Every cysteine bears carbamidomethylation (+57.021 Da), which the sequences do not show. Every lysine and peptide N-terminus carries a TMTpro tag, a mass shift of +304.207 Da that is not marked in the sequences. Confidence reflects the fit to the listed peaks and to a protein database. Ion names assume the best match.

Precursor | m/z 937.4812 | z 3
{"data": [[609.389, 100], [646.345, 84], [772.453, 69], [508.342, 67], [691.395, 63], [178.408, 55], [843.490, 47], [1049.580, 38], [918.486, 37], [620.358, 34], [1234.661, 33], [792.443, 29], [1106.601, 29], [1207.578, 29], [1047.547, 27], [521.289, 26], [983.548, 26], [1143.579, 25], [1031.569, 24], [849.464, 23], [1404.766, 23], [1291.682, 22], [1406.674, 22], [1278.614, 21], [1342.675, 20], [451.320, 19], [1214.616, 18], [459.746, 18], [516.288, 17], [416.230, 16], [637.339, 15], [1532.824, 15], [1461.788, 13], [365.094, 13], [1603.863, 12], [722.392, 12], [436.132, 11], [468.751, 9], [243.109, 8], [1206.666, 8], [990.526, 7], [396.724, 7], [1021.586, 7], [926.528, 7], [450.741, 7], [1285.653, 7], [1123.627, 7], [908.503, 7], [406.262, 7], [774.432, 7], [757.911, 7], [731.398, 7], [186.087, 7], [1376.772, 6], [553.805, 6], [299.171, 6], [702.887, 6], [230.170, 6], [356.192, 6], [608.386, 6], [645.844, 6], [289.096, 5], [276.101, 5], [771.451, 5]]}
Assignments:
451.320 → y(1)
508.342 → y(2)
609.389 → y(3)
772.453 → y(4)
843.490 → y(5)
990.526 → y(6)
1047.547 → y(7)
1207.578 → y(8)
1278.614 → y(9)
1406.674 → y(11)
406.262 → b(1)
521.289 → b(2)
620.358 → b(3)
691.395 → b(4)
792.443 → b(5)
849.464 → b(6)
1049.580 → b(8)
1106.601 → b(9)
1234.661 → b(10)
1291.682 → b(11)
1404.766 → b(12)
1461.788 → b(13)
1532.824 → b(14)
1603.863 → b(15)
926.528 → y(6)-CH4SO
983.548 → y(7)-CH4SO
1143.579 → y(8)-CH4SO
1214.616 → y(9)-CH4SO
1285.653 → y(10)-CH4SO
1342.675 → y(11)-CH4SO
774.432 → b(5)-H2O
918.486 → b(7)-H2O
1031.569 → b(8)-H2O
1021.586 → a(8)
1206.666 → a(10)
1376.772 → a(12)
186.087 → internal-GQ
243.109 → internal-GQG
276.101 → internal-GM[+15.9949]A
289.096 → internal-ACG
299.171 → internal-LGQ
356.192 → internal-LGQG
365.094 → internal-CGM[+15.9949]
436.132 → internal-ACGM[+15.9949]
First choice: TDVATGSLGQGLGAACGM[+15.9949]AYTGK (0.99)
Mods: oxidation on M18; Matched intensity: 77%; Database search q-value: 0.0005; From protein: Transketolase (TKT, P29401); Position in protein: 118-140; Species: Homo sapiens; Peptide ends: one end was not made by the enzyme; Residues the ladder does not order: S7-L8

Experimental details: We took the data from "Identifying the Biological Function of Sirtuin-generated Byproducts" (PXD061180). Source species: Homo sapiens. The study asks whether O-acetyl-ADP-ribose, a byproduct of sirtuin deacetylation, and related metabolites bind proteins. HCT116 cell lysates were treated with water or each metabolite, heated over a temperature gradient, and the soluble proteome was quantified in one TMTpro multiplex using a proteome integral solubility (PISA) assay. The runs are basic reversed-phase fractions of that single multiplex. The peptides come from proteins digested with trypsin. Fragmentation: HCD; instrument: Orbitrap Fusion Lumos.